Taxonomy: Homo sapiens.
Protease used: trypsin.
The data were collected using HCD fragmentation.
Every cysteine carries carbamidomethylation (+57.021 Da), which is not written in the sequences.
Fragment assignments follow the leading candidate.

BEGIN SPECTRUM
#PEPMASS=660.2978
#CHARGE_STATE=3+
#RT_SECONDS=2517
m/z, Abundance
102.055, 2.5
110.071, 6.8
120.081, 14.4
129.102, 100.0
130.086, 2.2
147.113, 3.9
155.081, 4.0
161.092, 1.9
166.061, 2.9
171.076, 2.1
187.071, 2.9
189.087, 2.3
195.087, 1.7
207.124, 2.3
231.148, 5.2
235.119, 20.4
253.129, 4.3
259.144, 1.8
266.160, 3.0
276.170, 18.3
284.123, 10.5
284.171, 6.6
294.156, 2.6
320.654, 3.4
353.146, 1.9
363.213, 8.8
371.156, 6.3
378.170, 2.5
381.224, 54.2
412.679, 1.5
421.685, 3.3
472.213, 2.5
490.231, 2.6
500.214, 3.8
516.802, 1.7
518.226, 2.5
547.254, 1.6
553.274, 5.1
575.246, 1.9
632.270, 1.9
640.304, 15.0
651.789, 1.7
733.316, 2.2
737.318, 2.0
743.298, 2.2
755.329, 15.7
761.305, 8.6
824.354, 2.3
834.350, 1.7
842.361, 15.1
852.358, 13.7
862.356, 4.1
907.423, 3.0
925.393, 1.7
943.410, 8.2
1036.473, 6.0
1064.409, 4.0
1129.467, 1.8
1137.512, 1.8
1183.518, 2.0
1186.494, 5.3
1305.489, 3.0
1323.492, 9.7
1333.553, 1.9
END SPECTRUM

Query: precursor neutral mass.
1977.872 Da [(m/z − 1.00728) × 3].

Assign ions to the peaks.
y1 147.113, y2 284.171, y3 381.224, y5 553.274, y6 640.304, y6++ 320.654, y7 755.329, y7++ 378.170, y8 842.361, y8++ 421.685, y9 943.410, y9++ 472.213, y11 1129.467, y12 1186.494, y13 1333.553, y17++ 852.358, b2 276.170, b9 907.423, b10 1036.473, b11 1137.512, y1-H2O 129.102, y1-NH3 130.086, y2-H2O 266.160, y3-H2O 363.213, y7-H2O 737.318, y8-H2O 824.354, y8-H2O++ 412.679, y9-H2O 925.393, b2-NH3 259.144, b15-H2O++ 733.316, internal-PG 155.081, internal-TS-CO 161.092, internal-TS-H2O 171.076, internal-GE 187.071, internal-TS 189.087, internal-PH-CO 207.124, internal-PH 235.119, internal-PGE 284.123, internal-PGES 371.156, internal-PGESF 518.226, internal-PGESFG 575.246, immonium E 102.055, immonium H 110.071, immonium F 120.081

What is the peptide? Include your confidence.
FKPGESFGGETSN(deam)SGDPHK, probability 0.99

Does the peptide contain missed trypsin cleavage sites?
No.

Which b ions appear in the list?
b2, b9, b10 and b11.

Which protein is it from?
A-kinase anchor protein 3 (AKAP3, O75969), residues 61 to 79.